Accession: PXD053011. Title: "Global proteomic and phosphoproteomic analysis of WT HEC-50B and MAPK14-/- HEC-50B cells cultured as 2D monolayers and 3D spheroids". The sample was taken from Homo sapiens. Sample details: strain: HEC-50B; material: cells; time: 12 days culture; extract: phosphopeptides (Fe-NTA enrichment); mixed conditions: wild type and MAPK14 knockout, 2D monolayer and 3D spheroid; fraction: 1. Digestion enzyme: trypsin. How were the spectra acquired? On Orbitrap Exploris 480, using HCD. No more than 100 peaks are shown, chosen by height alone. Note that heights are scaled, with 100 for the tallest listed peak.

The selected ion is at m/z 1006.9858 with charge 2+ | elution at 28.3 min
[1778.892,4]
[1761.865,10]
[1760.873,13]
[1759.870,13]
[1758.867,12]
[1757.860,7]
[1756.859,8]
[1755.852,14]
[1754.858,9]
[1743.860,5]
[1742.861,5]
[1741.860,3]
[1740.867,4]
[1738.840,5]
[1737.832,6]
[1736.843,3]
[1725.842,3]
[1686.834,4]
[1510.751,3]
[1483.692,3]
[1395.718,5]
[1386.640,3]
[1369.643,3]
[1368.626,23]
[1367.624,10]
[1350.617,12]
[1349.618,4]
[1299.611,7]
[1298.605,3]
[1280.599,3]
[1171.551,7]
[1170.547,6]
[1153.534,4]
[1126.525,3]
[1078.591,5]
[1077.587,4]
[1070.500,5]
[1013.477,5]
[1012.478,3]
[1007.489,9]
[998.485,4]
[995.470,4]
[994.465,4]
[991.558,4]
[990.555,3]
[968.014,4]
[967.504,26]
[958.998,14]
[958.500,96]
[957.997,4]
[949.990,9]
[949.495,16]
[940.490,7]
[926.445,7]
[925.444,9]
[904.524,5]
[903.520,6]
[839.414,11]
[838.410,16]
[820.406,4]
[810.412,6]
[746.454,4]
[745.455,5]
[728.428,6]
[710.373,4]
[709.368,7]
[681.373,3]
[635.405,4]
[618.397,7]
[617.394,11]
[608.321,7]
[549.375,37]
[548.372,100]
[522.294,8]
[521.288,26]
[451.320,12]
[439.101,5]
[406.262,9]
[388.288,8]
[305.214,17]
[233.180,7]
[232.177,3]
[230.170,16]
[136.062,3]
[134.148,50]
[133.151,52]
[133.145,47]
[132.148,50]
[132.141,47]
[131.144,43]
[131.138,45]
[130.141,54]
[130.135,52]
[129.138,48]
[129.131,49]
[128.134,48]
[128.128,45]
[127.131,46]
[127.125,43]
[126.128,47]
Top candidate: (+304.21)-TDSTESSGTQS(+79.97)PK(+304.21)
Est. probability: 99%
Other possibilities: none close
Modified residues: a TMTpro tag on the N-terminus, phosphorylation on S11 and a TMTpro tag on K13 | Molecular formula: C67[13C]14H136N17[15N]4O35P | Calculated mass: 2011.9596 Da | Error: -1.3 ppm | Bond coverage: 11 of 12 | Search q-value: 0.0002 | Protein's organism: Homo sapiens | Observed mass: 2011.957 Da | Residues whose order the peaks leave open: G8-T9
Peak labels:
- 548.372: y2
- 130.141: reporter
- 130.135: reporter
- 133.151: reporter
- 132.148: reporter
- 134.148: reporter
- 129.131: reporter
- 129.138: reporter
- 128.134: reporter
- 132.141: reporter
- 126.128: reporter
- 133.145: reporter
- 127.131: reporter
- 131.138: reporter
- 128.128: reporter
- 127.125: reporter
- 131.144: reporter
- 549.375: y2 M+1
- 521.288: b2
- 305.214: cleaved tag
- 838.410: b5
- 451.320: y1
- 839.414: b5 M+1
- 617.394: y3-H3PO4
- 1367.624: b11-H3PO4
- 406.262: b1
- 925.444: b6
- 522.294: b2 M+1
- 1171.551: b9 M+1
- 618.397: y3-H3PO4 M+1
- 709.368: b4
- 926.445: b6 M+1
- 608.321: b3
- 903.520: y6-H3PO4
- 1170.547: b9
- 810.412: a5
- 904.524: y6-H3PO4 M+1
- 745.455: y4-H3PO4
- 1078.591: y8-H3PO4 M+1
- 995.470: b7-H2O M+1
- 994.465: b7-H2O
- 1077.587: y8-H3PO4
- 957.997: parent-H3PO4²⁺
- 746.454: y4-H3PO4 M+1
- 710.373: b4 M+1
- 991.558: y7-H3PO4 M+1
- 820.406: b5-H2O
- 681.373: a4
- 990.555: y7-H3PO4
- 1298.605: b10
- 1012.478: b7
- 1280.599: b10-H2O